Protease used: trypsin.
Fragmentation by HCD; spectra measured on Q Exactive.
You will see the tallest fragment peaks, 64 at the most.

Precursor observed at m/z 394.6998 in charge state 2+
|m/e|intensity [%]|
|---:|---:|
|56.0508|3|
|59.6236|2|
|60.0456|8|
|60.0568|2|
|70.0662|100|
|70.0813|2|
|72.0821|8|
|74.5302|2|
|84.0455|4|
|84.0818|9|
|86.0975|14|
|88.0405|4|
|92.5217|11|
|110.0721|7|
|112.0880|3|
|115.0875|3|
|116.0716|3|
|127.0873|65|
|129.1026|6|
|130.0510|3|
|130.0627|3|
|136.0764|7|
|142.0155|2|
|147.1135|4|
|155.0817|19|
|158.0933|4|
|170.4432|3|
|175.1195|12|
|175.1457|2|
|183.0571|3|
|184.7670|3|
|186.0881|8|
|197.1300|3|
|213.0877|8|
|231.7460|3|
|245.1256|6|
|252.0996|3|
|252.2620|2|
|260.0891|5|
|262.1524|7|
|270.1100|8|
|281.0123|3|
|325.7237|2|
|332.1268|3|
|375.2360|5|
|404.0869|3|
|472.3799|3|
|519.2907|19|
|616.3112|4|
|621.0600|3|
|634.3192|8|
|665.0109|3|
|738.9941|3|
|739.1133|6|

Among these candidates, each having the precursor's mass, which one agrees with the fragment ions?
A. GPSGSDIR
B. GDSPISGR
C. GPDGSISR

C; GPDGSISR.

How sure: 0.95
What each peak is:
mz,ion
60.0456,imm(S)
70.0662,imm(P)
86.0975,imm(L/I)
88.0405,imm(D)
112.0880,imm(R-17)
127.0873,a2
155.0817,b2
158.0933,y1-17
175.1195,y1
213.0877,int. PD
245.1256,y2-17
252.0996,b3-18
260.0891,int. DGS
262.1524,y2
270.1100,b3
375.2360,y3
519.2907,y5
616.3112,y6-18
634.3192,y6